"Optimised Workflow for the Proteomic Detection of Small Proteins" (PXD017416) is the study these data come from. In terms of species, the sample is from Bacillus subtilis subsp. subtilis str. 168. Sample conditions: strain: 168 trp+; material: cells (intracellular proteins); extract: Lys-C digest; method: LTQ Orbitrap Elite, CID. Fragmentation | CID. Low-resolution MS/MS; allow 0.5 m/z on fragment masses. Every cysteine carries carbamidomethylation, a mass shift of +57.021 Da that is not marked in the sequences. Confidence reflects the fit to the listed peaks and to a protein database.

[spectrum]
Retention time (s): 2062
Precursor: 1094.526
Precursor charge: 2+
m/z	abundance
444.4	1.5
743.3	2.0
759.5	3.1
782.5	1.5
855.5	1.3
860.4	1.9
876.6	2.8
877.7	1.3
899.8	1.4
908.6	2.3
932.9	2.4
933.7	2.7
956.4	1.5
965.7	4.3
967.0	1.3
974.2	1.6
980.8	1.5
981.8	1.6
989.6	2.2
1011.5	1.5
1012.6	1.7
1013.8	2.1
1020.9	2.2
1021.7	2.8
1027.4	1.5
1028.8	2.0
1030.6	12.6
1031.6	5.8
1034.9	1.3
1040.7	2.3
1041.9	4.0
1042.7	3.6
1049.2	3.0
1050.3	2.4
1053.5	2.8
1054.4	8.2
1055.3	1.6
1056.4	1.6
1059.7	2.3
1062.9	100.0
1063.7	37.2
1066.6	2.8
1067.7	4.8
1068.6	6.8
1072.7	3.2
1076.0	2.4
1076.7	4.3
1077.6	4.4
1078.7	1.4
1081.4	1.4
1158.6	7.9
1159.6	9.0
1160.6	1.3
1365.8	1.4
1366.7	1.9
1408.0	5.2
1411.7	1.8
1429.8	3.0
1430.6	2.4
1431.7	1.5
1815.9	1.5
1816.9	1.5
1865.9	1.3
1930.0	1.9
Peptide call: M(+15.99)REYFTGQEPSSPSMALLK
Assignment confidence: 90%
PTMs: oxidation on M1 | Chemical formula: C95H150N24O31S2 | Theoretical neutral mass: 2187.0340 Da | Explained intensity: 18% | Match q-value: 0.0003 | From protein: Bacilliredoxin BrxA (brxA, P54170) | Location: 93-111 | Observed mass: 2187.037 Da | Stretches of unproven order: M1-F5, T6-Q8, P13-M15, L17-K19
Peaks accounted for: 1030.6 -> y10, 1159.6 -> y11, 1158.6 -> b9, 1031.6 -> y10 M+1, 759.5 -> y7, 1429.8 -> b12, 933.7 -> y9, 1430.6 -> b12 M+1, 908.6 -> b16^2, 743.3 -> b5, 1815.9 -> b16, 1816.9 -> b16 M+1, 444.4 -> y4, 1160.6 -> y11 M+1